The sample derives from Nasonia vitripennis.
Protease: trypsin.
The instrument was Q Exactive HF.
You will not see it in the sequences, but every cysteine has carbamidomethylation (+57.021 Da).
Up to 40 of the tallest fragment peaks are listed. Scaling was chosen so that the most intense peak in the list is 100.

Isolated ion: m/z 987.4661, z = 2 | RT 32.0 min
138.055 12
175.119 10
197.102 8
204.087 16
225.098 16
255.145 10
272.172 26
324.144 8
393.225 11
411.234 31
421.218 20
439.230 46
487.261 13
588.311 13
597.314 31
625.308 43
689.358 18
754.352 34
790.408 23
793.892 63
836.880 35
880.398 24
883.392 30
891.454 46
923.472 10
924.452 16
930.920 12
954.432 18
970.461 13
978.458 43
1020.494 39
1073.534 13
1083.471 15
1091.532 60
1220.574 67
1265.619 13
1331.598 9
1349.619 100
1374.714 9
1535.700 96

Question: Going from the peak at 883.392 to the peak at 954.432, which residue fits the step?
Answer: The step is 71.040; alanine (A) has residue mass 71.037 and matches it.

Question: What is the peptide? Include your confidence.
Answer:
#1 LTSHWEEAETTTTSQPR [0.99]

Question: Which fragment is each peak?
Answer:
| m/z | ion |
|---|---|
| 1349.619 | y12+ |
| 1535.700 | y13+ |
| 1220.574 | y11+ |
| 1091.532 | y10+ |
| 439.230 | b4+ |
| 891.454 | y8+ |
| 625.308 | b5+ |
| 978.458 | p-H2O++ |
| 1020.494 | y9+ |
| 836.880 | y14++ |
| 754.352 | b6+ |
| 411.234 | a4+ |
| 597.314 | a5+ |
| 883.392 | b7+ |
| 272.172 | y2+ |
| 880.398 | y15++ |
| 790.408 | y7+ |
| 421.218 | b4-H2O+ |
| 689.358 | y6+ |
| 954.432 | b8+ |
| 225.098 | internal-SH |
| 1083.471 | b9+ |
| 487.261 | y4+ |
| 588.311 | y5+ |
| 930.920 | y16++ |
| 175.119 | y1+ |
| 255.145 | y2-NH3+ |
| 1331.598 | y12-H2O+ |
| 197.102 | internal-SH-CO |
| 324.144 | internal-HW |